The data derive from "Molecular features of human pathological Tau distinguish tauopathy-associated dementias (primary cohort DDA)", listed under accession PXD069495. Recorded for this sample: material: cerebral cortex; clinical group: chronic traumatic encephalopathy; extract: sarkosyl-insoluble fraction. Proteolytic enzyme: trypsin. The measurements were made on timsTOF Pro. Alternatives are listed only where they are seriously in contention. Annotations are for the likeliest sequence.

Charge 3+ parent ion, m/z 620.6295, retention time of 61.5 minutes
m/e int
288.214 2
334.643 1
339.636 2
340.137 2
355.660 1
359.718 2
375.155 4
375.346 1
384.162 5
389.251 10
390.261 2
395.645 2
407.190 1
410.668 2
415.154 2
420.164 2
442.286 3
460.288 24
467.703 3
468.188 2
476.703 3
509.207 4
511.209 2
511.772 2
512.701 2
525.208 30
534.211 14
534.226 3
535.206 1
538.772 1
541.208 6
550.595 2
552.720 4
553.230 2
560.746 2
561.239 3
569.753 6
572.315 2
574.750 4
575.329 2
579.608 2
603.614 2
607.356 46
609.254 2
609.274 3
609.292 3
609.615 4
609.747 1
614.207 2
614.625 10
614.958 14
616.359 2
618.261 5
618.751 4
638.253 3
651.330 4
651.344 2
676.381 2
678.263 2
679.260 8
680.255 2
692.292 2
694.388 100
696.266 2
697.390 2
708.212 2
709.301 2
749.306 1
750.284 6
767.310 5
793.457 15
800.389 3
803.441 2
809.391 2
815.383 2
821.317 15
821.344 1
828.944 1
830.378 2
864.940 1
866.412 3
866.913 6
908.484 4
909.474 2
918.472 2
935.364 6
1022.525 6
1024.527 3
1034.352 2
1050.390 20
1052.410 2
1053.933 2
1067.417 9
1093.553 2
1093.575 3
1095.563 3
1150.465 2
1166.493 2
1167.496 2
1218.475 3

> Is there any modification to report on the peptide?
None to report.

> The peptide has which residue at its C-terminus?
Arginine, symbol R.

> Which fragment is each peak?
b5-H2O++ at 339.636, b6-H2O++ at 375.155, b6++ at 384.162, y3+ at 389.251, internal SFAT at 407.190, b7-H2O++ at 410.668, y4-H2O+ at 442.286, y4+ at 460.288, b8-NH3++ at 468.188, b8++ at 476.703, y9++ at 511.772, b9-H2O++ at 525.208, b9++ at 534.211, y10-NH3++ at 538.772, b4-H2O+ at 541.208, b10-H2O++ at 574.750, y5+ at 607.356, precursor-H2O+++ at 614.625, precursor-NH3+++ at 614.958, b11-H2O++ at 618.261, b11-NH3++ at 618.751, y12++ at 651.330, y6-H2O+ at 676.381, b5-H2O+ at 678.263, b12-NH3++ at 692.292, y6+ at 694.388, b5+ at 696.266, b6-H2O+ at 749.306, b6-NH3+ at 750.284, b6+ at 767.310, y7+ at 793.457, y14-NH3++ at 800.389, b7-NH3+ at 821.317, y15++ at 866.412, y15++ isotope at 866.913, y8+ at 908.484, b8-NH3+ at 935.364, y9+ at 1022.525, b9-NH3+ at 1050.390, b9+ at 1067.417, y10+ at 1093.553, b10+ at 1166.493, b10+ isotope at 1167.496

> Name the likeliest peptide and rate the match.
QDWEHAANDVSFATIR
Probability correct: 99%

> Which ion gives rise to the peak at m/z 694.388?
Peak at m/z 694.388, assigned y6+: the last 6 residues (SFATIR), charge 1+.

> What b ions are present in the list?
b5, b6, b8, b9 and b10.

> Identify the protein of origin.
Signal transducer and activator of transcription 1-alpha/beta (STAT1, P42224), residues 41 to 56.